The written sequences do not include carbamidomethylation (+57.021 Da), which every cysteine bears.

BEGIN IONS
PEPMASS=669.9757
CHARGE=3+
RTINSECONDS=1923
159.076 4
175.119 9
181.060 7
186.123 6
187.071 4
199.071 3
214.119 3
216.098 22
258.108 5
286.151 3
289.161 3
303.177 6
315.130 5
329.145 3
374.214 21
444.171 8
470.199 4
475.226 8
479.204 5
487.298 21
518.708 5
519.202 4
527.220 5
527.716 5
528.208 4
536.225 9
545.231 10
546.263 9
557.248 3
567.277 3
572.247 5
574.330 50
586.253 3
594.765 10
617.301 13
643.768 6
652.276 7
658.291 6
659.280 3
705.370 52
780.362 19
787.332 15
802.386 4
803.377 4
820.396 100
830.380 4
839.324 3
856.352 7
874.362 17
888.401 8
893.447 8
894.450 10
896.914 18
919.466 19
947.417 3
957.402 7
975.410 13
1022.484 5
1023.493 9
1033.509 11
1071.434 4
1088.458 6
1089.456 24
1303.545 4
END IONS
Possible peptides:
1. SQGNRDESTNVDMSLAQR [99%]
Bond coverage: 13 of 17
From protein: Annexin A11 (ANXA11, P50995)
Observed mass: 2006.905 Da
Order taken from the database: S1-Q2, G3-D6
Fragment assignments: y7 820.396; y6 705.370; y5 574.330; b10 1089.456; b2 216.098; y4 487.298; y3 374.214; y8 919.466; y16++ 896.914; b8 874.362; b7 787.332; b9 975.410; y9 1033.509; b11++ 594.765; b10++ 545.231; b10-H2O++ 536.225; y1 175.119; y16-NH3++ 888.401; b9-H2O 957.402; b12++ 652.276; b8-H2O 856.352; b6 658.291; b12-NH3++ 643.768; y2 303.177; int NV-CO 186.123; b9-H2O++ 479.204; y7-H2O 802.386; y7-NH3 803.377; b10-H2O 1071.434; b12 1303.545; int NV 214.119; y2-NH3 286.151; b2-NH3 199.071; a9 947.417; int NVD 329.145; b11-NH3++ 586.253

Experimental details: The biological source of the sample is Homo sapiens. Acquired with HCD fragmentation.